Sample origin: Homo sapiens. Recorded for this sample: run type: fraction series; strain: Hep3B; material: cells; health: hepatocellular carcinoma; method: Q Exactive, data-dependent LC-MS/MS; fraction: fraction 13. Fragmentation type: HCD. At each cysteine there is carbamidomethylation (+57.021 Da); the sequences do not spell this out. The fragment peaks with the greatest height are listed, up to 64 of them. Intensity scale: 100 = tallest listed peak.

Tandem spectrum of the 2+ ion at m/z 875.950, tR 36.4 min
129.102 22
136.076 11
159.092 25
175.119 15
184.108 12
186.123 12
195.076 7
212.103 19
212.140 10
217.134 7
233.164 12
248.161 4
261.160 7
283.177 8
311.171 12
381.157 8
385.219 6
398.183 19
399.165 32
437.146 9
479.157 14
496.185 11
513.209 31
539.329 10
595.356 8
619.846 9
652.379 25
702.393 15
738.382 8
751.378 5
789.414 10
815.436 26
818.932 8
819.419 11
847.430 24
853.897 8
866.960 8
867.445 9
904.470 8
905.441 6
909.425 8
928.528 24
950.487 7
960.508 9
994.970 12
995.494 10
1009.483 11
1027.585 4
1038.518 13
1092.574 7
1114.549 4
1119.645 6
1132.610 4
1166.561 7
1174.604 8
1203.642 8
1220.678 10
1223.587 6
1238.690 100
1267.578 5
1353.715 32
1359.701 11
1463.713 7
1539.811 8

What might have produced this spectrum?
1. NPWDPNVLYGPLHTK (99%)

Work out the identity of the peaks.
129.102 is y1-H2O, 136.076 is immonium Y, 159.092 is immonium W, 184.108 is a2, 195.076 is b2-NH3, 212.103 is b2, 248.161 is y2, 311.171 is internal PNV, 381.157 is b3-NH3, 385.219 is y3, 398.183 is b3, 399.165 is internal PWD, 496.185 is b4-NH3, 513.209 is b4, 595.356 is y5, 619.846 is y11++, 652.379 is y6, 815.436 is y7, 818.932 is y14++, 867.445 is prec-NH3++, 928.528 is y8, 1027.585 is y9, 1220.678 is y11-H2O, 1238.690 is y11, 1353.715 is y12, 1539.811 is y13

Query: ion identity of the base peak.
At m/z 1238.690 the ion is y11, which denotes the last 11 residues (PNVLYGPLHTK), charge 1+.

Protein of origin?
Alpha-aminoadipic semialdehyde dehydrogenase (ALDH7A1, P49419), residues 361 to 375.

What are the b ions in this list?
b2, b3 and b4.

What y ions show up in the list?
y2, y3, y5, y6, y7, y8, y9, y11, y12, y13 and y14.